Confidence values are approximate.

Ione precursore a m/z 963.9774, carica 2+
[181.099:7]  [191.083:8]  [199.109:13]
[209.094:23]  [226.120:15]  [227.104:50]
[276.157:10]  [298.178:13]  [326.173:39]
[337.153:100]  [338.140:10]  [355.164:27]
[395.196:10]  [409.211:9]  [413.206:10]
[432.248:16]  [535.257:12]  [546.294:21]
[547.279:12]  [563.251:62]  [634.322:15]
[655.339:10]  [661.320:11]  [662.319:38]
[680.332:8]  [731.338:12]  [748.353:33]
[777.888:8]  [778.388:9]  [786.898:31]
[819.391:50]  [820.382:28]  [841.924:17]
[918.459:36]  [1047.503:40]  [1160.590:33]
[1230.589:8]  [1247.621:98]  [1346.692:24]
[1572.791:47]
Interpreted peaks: 276.157 y2; 432.248 y4; 546.294 y5; 661.320 y6; 748.353 y7; 819.391 y8; 918.459 y9; 1047.503 y10; 1160.590 y11; 1247.621 y12; 1346.692 y13; 1572.791 y15; 786.898 y15^2; 227.104 b2; 355.164 b3; 680.332 b6; 1230.589 y12-NH3; 777.888 y15-H2O^2; 778.388 y15-NH3^2; 841.924 y16-H2O^2; 209.094 b2-H2O; 337.153 b3-H2O; 338.140 b3-NH3; 563.251 b5-H2O; 662.319 b6-H2O; 199.109 a2; 226.120 int PQ; 326.173 int PEV; 413.206 int PEVS; 655.339 int PEVSLE
Possible peptides:
1) EPQPEVSLEVASDNGVEK (prob. 99%)
Modified residues: none | Calculated monoisotopic mass: 1925.9218 Da | Protein: Interferon-inducible GTPase 5 (IRGC, Q6NXR0) | Precursor neutral mass: 1925.940 Da | Order not shown by the fragments: E1-P2, P4-E5, G15-V16, E17-K18

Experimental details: Biological source: Homo sapiens. Fragment ions were generated by HCD.